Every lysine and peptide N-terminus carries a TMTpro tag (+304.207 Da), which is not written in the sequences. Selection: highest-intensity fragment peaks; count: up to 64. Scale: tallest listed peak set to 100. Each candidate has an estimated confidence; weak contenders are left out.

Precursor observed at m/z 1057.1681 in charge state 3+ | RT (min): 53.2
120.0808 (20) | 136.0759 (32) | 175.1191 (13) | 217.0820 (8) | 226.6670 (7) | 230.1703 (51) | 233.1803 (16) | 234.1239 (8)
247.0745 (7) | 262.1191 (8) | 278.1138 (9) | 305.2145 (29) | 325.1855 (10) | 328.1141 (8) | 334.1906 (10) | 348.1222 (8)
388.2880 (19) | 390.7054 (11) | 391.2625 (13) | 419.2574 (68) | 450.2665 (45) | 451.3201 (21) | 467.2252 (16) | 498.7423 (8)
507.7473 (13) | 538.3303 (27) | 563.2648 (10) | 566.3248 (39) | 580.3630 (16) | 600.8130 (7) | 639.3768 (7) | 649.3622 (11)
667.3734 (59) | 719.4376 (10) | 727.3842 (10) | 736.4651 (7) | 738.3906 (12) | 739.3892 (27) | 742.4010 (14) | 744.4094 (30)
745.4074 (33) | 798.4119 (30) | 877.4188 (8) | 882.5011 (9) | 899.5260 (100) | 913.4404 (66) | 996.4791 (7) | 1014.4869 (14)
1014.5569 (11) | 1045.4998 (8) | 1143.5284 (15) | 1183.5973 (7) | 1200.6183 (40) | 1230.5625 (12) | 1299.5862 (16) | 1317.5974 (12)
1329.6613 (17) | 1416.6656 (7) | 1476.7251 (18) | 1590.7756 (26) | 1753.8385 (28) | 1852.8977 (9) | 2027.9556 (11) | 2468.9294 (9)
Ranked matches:
1) NFTMDTESSVYNFEGEDYREK (99%)
PTMs: only the fixed ones | Elemental formula: C126[13C]14H207N29[15N]4O48S | Bonds covered: 19 of 20 | From protein: SWI/SNF-related matrix-associated actin-dependent regulator of chromatin subfamily A member 5 (SMARCA5, O60264) | Residues: 702-722 | Taxon: Homo sapiens | Order not fixed by the main ion series: G15-E16
Assigned peaks:
120.0808 (20) "immonium F" | 136.0759 (32) "immonium Y" | 175.1191 (13) "n/a" | 217.0820 (8) "internal DT" | 226.6670 (7) "n/a" | 230.1703 (51) "n/a" | 233.1803 (16) "n/a" | 234.1239 (8) "internal NF-CO"
247.0745 (7) "internal MD" | 262.1191 (8) "internal NF" | 278.1138 (9) "internal YN" | 305.2145 (29) "intact tag" | 325.1855 (10) "n/a" | 328.1141 (8) "n/a" | 334.1906 (10) "n/a" | 348.1222 (8) "internal TMD"
388.2880 (19) "n/a" | 390.7054 (11) "n/a" | 391.2625 (13) "a1" | 419.2574 (68) "b1" | 450.2665 (45) "y4++" | 451.3201 (21) "y1" | 467.2252 (16) "n/a" | 498.7423 (8) "n/a"
507.7473 (13) "n/a" | 538.3303 (27) "a2" | 563.2648 (10) "n/a" | 566.3248 (39) "b2" | 580.3630 (16) "y2" | 600.8130 (7) "y7++" | 639.3768 (7) "a3" | 649.3622 (11) "b3-H2O"
667.3734 (59) "b3" | 719.4376 (10) "y3-NH3" | 727.3842 (10) "n/a" | 736.4651 (7) "y3" | 738.3906 (12) "n/a" | 739.3892 (27) "n/a" | 742.4010 (14) "n/a" | 744.4094 (30) "n/a"
745.4074 (33) "n/a" | 798.4119 (30) "b4" | 877.4188 (8) "y11++" | 882.5011 (9) "y4-NH3" | 899.5260 (100) "y4" | 913.4404 (66) "b5" | 996.4791 (7) "b6-H2O" | 1014.4869 (14) "b6"
1014.5569 (11) "y5" | 1045.4998 (8) "n/a" | 1143.5284 (15) "b7" | 1183.5973 (7) "y7-NH3" | 1200.6183 (40) "y7" | 1230.5625 (12) "b8" | 1299.5862 (16) "b9-H2O" | 1317.5974 (12) "b9"
1329.6613 (17) "y8" | 1416.6656 (7) "b10" | 1476.7251 (18) "y9" | 1590.7756 (26) "y10" | 1753.8385 (28) "y11" | 1852.8977 (9) "y12" | 2027.9556 (11) "n/a" | 2468.9294 (9) "n/a"

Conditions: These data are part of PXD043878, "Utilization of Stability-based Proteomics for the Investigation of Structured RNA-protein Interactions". The sample was sourced from Homo sapiens. The peptides result from digestion with trypsin. Instrument used: Orbitrap Exploris 480. Fragmentation used: HCD.